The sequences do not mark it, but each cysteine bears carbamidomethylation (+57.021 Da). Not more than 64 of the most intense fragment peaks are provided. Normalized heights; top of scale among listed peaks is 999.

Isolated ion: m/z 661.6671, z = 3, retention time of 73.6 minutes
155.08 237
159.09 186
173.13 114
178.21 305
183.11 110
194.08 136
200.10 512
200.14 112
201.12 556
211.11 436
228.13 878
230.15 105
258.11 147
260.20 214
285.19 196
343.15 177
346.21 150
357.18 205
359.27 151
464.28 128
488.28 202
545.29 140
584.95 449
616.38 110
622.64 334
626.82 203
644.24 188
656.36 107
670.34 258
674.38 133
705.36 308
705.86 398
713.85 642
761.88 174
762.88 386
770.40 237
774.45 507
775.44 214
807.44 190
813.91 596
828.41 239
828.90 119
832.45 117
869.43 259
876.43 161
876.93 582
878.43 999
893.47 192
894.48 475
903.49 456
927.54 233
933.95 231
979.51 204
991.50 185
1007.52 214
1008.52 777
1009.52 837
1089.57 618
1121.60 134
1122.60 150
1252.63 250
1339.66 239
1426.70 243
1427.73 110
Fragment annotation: 346.21 y3 +AQK, 488.28 y5 +AA, 616.38 y6 +K, 774.45 y8 +SA, 903.49 y9 +E, 1089.57 y10 +W, 545.29 y10(2+), 1252.63 y11 +Y, 626.82 y11(2+), 1339.66 y12 +S, 670.34 y12(2+), 1426.70 y13 +S, 713.85 y13(2+), 770.40 y14(2+) +L, 813.91 y15(2+) +S, 878.43 y16(2+) +E, 228.13 b2 +VQ, 357.18 b3 +E, 761.88 y14-NH3(2+), 869.43 y16-H2O(2+), 933.95 y17-NH3(2+), 211.11 b2-NH3, 200.14 a2, 173.13 internal SL-CO, 183.11 internal SL-H2O, 201.12 internal SL, 258.11 internal QE, 159.09 W immonium
Top candidate: VQESLSSYWESAKAAAQK
Chance of being right: 0.99
PTMs: none | Formula: C87H135N23O30 | Error: +2.5 ppm
Apparently also in the isolation window: AGALNSNDAFVLK/2 at m/z 660.35, with 200.10 b3, 260.20 y2, 359.27 y3, 893.47 y8, 1007.52 y9

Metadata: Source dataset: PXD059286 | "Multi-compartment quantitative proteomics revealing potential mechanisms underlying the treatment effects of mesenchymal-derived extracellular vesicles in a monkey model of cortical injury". The biological source of the sample is Macaca mulatta. The sample: material: depleted plasma; health: cortical injury of primary motor cortex; time: 14 days after injury (before second infusion). The protein sample was treated with trypsin for digestion. The instrument in this experiment was Orbitrap Fusion Lumos; ions were fragmented by HCD.